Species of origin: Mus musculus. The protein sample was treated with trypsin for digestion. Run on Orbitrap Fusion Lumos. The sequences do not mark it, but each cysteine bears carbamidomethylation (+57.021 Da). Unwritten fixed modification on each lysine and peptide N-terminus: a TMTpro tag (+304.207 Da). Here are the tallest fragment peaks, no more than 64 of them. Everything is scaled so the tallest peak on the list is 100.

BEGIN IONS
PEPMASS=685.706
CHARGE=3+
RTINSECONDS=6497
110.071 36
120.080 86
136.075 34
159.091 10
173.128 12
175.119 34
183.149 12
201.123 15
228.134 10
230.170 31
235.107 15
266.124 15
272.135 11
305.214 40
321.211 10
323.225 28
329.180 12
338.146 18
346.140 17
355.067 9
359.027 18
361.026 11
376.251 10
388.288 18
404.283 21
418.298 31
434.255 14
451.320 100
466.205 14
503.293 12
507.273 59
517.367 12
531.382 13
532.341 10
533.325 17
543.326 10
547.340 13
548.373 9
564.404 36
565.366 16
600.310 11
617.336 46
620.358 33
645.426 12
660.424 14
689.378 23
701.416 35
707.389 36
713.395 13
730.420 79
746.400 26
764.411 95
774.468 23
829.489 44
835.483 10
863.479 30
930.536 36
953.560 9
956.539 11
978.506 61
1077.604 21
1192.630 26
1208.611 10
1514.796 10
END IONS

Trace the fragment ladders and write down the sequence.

In neutral form, the 3+ precursor at m/z 685.706 has a mass of 2054.096 Da.

y-ion series, C-terminus onward, starting at 19.018 (water plus a proton):
y1 175.119: +156.101 = R
y 503.293: +328.174 = a gap of unknown composition
y 617.336: +114.043 = N
y 730.420: +113.084 = L/I
y 829.489: +99.069 = V
y 930.536: +101.047 = T
y 1077.604: +147.068 = F
y 1192.630: +115.026 = D
How far from the last y ion to MH+? 862.47 = a gap of unknown composition

b series, N-terminal residue first, counted from a proton (1.007):
b2 507.273: +506.266 = a mass that would fit A + M, or D + S, after taking off the terminal +304.21
b3 620.358: +113.085 = L/I
b4 707.389: +87.031 = S
b5 764.411: +57.022 = G
b6 863.479: +99.068 = V
b7 978.506: +115.027 = D

Together the steps give [506.266]LSGVDFTVLN[328.174]R, with each open stretch written as its mass. Each L may be isoleucine.

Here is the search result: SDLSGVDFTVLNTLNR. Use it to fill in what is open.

Gap 506.266 -> (+304.21)-SD (506.266)
Gap 328.174 -> TLN (328.175)
The whole peptide comes to 2054.097 Da, against 2054.096 measured.

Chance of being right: 0.99
Fragment annotation: 175.119 -> y1, 503.293 -> y4, 617.336 -> y5, 730.420 -> y6, 829.489 -> y7, 930.536 -> y8, 1077.604 -> y9, 1192.630 -> y10, 507.273 -> b2, 620.358 -> b3, 707.389 -> b4, 764.411 -> b5, 863.479 -> b6, 978.506 -> b7, 272.135 -> y2-NH3, 600.310 -> y5-NH3, 713.395 -> y6-NH3, 689.378 -> b4-H2O, 746.400 -> b5-H2O, 1208.611 -> b9-H2O, 835.483 -> a6, 173.128 -> internal-LS-CO, 201.123 -> internal-LS, 228.134 -> internal-LN, 329.180 -> internal-LNT, 120.080 -> imm. F, 305.214 -> cleaved tag